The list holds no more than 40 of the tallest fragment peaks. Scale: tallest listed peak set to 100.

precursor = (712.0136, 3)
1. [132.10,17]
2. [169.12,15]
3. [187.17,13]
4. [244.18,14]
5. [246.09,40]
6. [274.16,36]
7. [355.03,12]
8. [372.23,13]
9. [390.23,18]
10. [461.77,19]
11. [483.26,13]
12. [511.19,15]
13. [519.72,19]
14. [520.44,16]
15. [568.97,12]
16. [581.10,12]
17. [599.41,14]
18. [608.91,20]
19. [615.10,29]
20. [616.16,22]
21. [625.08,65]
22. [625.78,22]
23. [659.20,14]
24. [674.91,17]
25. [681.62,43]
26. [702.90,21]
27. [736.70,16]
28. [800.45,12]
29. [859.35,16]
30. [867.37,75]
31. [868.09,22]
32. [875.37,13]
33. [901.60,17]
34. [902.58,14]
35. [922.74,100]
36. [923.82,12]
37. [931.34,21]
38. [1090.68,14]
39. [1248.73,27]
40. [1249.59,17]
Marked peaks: 246.09 y2 or a2 | 274.16 b2 | 372.23 y4-H2O | 390.23 y4 | 519.72 y10^2+ | 625.08 y12^2+ | 681.62 y13^2+ | 800.45 y8 | 867.37 y16^2+ | 901.60 b16^2+ or y9 | 931.34 y17^2+ | 1248.73 y12 | 1249.59 y12 M+1
What it could be:
- SWQGWQIPIHTSDAHGSAR (confidence 0.99)
Theoretical neutral mass: 2133.0140 Da
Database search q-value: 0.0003
Measured neutral mass: 2133.019 Da
Order not fixed by the main ion series: S1-W2, G4-Q6, P8-I9, H10-T11, S12-H15, G16-R19

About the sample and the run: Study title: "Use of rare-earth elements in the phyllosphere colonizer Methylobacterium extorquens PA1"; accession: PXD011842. Source organism: Methylorubrum extorquens PA1. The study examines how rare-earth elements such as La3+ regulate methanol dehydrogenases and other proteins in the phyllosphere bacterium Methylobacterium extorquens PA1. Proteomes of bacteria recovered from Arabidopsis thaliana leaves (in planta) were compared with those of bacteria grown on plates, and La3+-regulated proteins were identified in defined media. Sample details: strain: PA1; material: bacterial cells. Enzyme: trypsin. Recorded with HCD fragmentation (instrument: Orbitrap Fusion). Fragment m/z values are accurate only to about 0.5.